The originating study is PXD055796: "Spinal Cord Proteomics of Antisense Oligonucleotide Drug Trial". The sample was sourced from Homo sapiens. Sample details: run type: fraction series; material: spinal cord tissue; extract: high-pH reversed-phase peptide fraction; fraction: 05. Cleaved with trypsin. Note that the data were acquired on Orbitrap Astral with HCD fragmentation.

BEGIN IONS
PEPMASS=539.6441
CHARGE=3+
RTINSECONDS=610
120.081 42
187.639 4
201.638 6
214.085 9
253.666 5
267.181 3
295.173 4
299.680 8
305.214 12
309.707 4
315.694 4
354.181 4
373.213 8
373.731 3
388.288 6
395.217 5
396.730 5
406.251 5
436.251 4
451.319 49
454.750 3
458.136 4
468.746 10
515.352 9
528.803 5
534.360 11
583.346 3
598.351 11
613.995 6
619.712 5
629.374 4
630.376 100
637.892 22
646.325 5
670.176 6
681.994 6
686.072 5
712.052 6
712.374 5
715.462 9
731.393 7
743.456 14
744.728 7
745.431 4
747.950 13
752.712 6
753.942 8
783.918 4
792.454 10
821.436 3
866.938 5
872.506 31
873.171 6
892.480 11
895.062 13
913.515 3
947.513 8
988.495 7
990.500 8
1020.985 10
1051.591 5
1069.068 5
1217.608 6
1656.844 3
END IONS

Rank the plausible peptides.
[TMTpro]-PLDIEFM[Oxidation]K[TMTpro] [fairly confident]

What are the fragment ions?
630.376 b3; 451.319 y1; 120.081 imm. F; 872.506 b5; 743.456 b4; 305.214 whole tag; 598.351 y2; 515.352 b2; 715.462 a4; 299.680 y2++; 373.213 y3++; 745.431 y3

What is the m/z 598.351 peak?
Ion: y2. m/z: 598.351. Corresponds to the last 2 residues (MK), charge 1+.

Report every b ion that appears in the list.
b2, b3, b4 and b5.

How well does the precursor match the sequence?
The m/z calculates to 539.6453, so the error is -2.2 ppm.

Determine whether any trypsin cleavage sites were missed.
No.